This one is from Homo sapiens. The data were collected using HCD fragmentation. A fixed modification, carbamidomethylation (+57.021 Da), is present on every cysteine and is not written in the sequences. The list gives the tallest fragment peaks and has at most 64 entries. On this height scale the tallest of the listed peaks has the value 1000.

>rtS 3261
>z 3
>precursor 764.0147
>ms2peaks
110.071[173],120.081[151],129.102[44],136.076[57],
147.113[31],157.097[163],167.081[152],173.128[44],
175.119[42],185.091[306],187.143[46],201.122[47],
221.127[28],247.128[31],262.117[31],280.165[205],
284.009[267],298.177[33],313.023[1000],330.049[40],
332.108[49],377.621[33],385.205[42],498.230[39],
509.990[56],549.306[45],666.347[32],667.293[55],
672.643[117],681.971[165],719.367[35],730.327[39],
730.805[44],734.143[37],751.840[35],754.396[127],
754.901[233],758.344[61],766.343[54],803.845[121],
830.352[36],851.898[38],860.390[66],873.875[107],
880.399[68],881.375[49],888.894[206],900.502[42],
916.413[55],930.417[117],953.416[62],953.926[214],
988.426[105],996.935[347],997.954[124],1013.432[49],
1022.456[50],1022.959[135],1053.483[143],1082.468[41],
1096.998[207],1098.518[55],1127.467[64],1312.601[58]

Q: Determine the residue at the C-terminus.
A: D (aspartate).

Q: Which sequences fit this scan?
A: PSLSEGLFNAFDENRDNHID [very strong, 99%]

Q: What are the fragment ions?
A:
110.071	H immonium
120.081	F immonium
157.097	a2+
167.081	b2-H2O+
173.128	internal SL-CO
185.091	b2+
201.122	internal SL
247.128	y2+
262.117	internal FN
280.165	b3-H2O+
298.177	b3+
385.205	b4+
498.230	y4+
666.347	b7-H2O+
758.344	p-NH3+++
803.845	y13++
860.390	y14++
880.399	y15-NH3++
888.894	y15++
953.416	y16++
953.926	b17++
988.426	y17-NH3++
996.935	y17++
1022.456	b18++
1053.483	y18++
1096.998	y19++
1127.467	y9+

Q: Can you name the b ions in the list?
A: b2, b3, b4, b17 and b18.

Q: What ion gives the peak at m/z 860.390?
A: That's y14++ at m/z 860.390, in other words the last 14 residues (LFNAFDENRDNHID), charge 2+.